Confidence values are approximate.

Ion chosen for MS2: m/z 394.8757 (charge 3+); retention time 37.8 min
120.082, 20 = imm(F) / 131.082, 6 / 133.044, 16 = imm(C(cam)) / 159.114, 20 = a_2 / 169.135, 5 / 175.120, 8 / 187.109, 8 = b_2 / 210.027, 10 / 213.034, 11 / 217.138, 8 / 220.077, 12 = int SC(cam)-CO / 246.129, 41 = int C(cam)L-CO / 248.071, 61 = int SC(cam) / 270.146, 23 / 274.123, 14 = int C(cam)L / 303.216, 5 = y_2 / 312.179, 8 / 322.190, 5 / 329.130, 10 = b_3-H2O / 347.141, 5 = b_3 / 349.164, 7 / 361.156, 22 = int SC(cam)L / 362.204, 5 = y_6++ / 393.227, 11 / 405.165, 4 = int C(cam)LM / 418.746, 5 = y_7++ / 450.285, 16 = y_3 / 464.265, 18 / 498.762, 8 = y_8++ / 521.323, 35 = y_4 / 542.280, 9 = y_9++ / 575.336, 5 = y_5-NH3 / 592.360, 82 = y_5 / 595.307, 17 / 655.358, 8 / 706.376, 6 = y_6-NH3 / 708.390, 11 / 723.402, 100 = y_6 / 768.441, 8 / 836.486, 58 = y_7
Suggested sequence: VSC(cam)LMAAFRK
Match confidence: 0.99
PTMs: carbamidomethylation on C3; Formula: C51H87N15O13S2; Error: +0.3 ppm; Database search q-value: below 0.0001; Source protein: Ankyrin repeat domain-containing protein 17 isoform X1 (LOC113496677, A0A7E5VUF2); Measured neutral mass: 1181.605 Da

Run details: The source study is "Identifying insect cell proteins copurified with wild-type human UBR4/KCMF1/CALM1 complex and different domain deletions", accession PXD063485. The sample material stems from Trichoplusia ni. The sample: strain: High Five cells; material: purified recombinant human UBR4/KCMF1/CALM1 complex with copurified insect proteins; extract: HisTrap affinity and size-exclusion purification. The proteins had been digested by trypsin. Measured on Orbitrap Exploris 480 (HCD).